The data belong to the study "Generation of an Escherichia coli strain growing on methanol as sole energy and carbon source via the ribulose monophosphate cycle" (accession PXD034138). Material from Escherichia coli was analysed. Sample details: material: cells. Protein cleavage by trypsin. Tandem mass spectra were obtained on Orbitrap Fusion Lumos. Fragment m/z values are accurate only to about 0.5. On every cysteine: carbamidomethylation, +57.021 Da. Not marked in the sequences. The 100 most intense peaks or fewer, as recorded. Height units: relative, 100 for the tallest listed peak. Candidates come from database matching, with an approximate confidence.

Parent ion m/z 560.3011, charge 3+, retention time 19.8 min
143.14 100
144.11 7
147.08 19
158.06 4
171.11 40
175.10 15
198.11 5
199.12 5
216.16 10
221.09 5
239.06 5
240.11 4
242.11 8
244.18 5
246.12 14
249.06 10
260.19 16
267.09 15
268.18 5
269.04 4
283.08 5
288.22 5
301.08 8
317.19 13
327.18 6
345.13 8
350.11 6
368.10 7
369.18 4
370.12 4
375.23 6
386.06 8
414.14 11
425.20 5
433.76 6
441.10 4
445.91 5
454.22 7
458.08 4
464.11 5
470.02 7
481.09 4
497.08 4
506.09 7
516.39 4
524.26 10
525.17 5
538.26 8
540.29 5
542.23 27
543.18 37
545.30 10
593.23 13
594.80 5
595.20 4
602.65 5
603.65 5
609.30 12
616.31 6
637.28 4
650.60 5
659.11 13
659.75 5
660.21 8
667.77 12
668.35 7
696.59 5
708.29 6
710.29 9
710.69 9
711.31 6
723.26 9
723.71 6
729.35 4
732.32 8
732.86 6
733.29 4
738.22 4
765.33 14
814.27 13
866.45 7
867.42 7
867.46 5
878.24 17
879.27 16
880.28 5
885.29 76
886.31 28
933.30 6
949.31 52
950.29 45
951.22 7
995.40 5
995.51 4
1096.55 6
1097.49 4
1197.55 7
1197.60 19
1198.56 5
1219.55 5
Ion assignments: y1 at 147.08 | b2-H2O at 198.11 | b2 at 216.16 | y2 at 260.19 | a3 at 317.19 | b3-H2O at 327.18 | b3 at 345.13 | y7^2 at 433.76 | y5 at 616.31 | y11^2 at 667.77 | b12^2 at 710.69 | y6 at 729.35 | y12^2 at 732.32 | y7 at 866.45 | y8 at 995.51 | y9 at 1096.55 | y9 iso1 at 1097.49 | y10 at 1197.60 | y10 iso1 at 1198.56 | b10 at 1219.55
First choice: SKEHTTEHLRAELK
Est. probability: 99%
Monoisotopic mass: 1677.8798 Da; Precursor mass error: +1.0 ppm; Bonds covered: 11 of 13; Species: Escherichia coli; Measured neutral mass: 1677.881 Da